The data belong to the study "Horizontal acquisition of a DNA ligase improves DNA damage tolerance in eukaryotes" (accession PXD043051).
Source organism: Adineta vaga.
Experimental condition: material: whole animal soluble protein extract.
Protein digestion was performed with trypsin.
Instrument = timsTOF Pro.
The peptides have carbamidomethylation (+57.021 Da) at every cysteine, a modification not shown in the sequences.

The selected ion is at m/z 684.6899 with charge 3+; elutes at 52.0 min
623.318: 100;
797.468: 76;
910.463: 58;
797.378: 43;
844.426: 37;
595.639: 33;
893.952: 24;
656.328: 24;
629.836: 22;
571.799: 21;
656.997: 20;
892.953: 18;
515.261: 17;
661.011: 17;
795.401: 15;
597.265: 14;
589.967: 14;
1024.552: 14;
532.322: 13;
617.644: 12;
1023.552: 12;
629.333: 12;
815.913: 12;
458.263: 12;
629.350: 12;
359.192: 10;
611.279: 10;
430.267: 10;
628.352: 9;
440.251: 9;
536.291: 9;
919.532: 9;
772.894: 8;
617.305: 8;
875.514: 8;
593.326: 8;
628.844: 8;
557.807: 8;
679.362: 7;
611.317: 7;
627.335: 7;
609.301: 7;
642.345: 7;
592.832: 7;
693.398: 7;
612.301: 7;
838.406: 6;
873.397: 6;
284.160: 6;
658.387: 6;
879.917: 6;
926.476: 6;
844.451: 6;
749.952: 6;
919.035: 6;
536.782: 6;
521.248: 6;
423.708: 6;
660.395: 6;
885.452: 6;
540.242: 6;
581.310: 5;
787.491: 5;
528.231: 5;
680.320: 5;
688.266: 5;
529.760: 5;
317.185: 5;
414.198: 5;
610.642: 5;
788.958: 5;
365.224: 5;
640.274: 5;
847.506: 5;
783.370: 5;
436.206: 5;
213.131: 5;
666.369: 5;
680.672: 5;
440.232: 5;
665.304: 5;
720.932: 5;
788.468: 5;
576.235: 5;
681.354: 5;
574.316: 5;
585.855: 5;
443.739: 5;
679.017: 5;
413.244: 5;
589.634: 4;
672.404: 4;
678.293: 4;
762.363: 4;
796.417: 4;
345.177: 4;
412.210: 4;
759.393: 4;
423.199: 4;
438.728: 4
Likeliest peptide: ALT(-18.01)PGSATNPHLLLSGSYDR 85% or something unlisted 15%
Molecular formula: C90H142N26O29
Theoretical neutral mass: 2051.0436 Da
Share of listed intensity explained: 42%
Bonds covered: 12 of 19
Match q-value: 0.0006
Observed mass: 2051.048 Da
Order not fixed by the main ion series: S6-T8, P10-H11, L14-S15, S17-R20
Ions assigned: 345.177: int LSGS, 365.224: b4+, 414.198: int PGSAT, 515.261: b11++, 540.242: y4+, 571.799: b12++, 595.639: y17+++, 597.265: y5+, 623.318: y18+++, 628.352: b13++, 629.333: y11++, 661.011: y19+++, 679.017: parent-NH3+++, 681.354: b8+, 795.401: b9+, 797.378: y7+, 815.913: y15++, 844.426: y16++, 892.953: y17++, 910.463: y8+, 1023.552: y9+, 1024.552: y9+ isotope